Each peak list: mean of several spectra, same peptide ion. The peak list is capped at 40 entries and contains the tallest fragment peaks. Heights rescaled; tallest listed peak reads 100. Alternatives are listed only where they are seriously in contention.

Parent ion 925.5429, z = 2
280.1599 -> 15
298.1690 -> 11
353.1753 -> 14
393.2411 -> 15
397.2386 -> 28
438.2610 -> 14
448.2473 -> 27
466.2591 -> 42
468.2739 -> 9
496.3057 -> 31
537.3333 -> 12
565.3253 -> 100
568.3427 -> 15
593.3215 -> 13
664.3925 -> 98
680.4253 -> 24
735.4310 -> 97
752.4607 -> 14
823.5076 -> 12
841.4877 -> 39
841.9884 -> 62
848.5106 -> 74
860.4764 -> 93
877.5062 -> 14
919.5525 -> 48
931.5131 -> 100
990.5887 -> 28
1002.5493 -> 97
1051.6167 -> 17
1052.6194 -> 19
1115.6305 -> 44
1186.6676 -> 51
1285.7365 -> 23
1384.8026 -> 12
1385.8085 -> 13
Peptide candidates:
- PAPSIVVAIAAPVAAEFVK (prob. 0.99)
Molecular formula: C88H144N20O23; Theoretical neutral mass: 1849.0713 Da; Explained intensity: 91%; Bond coverage: 11 of 18; Residues the ladder does not order: P1-A2, P3-S4, P12-A14, A15-E16, F17-K19
Peak identities: 393.2411 -> y3+, 593.3215 -> y5+, 860.4764 -> y8+, 931.5131 -> y9+, 1002.5493 -> y10+, 1115.6305 -> y11+, 1186.6676 -> y12+, 1285.7365 -> y13+, 1384.8026 -> y14+, 841.4877 -> y17++, 353.1753 -> b4+, 466.2591 -> b5+, 565.3253 -> b6+, 664.3925 -> b7+, 735.4310 -> b8+, 848.5106 -> b9+, 919.5525 -> b10+, 990.5887 -> b11+, 448.2473 -> b5-H2O+, 438.2610 -> a5+, 537.3333 -> a6+, 280.1599 -> internal-PSI-H2O, 298.1690 -> internal-PSI, 397.2386 -> internal-PSIV, 496.3057 -> internal-PSIVV, 841.9884 -> y17++ iso1, 1385.8085 -> y14+ iso1

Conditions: The sample is from Zea mays. Fragmented using CID.